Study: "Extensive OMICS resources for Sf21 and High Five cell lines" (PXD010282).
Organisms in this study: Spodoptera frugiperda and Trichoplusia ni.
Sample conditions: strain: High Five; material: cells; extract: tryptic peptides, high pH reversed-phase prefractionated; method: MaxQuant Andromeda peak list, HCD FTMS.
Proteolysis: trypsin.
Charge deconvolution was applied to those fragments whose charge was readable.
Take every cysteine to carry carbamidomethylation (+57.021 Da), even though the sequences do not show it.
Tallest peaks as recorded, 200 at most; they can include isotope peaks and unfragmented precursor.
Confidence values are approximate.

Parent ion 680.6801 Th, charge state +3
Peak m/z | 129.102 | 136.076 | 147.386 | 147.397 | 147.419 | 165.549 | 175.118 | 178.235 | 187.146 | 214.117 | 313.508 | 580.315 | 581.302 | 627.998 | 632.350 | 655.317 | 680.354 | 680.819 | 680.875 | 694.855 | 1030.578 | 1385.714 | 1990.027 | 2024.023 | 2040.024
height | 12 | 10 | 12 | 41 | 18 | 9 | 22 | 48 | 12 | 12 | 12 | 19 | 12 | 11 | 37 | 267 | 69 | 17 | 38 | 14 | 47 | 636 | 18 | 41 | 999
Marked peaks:
  175.118 y1 +R
  632.350 y5
  1030.578 y8 +ERL
  580.315 y9 2+ +E
  1385.714 y11 +PE
  655.317 b6
  2040.024 prec
Proposed peptide: RAQSPDPEEERLPVFNR
Confidence: 0.90
Theoretical neutral mass: 2039.0185 Da; Precursor error: +0.0 ppm; Share of listed intensity explained: 83%; Bond coverage: 5 of 16; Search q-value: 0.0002; Protein: Protein TIS11 isoform X1 (LOC113496199, A0A7E5VS77)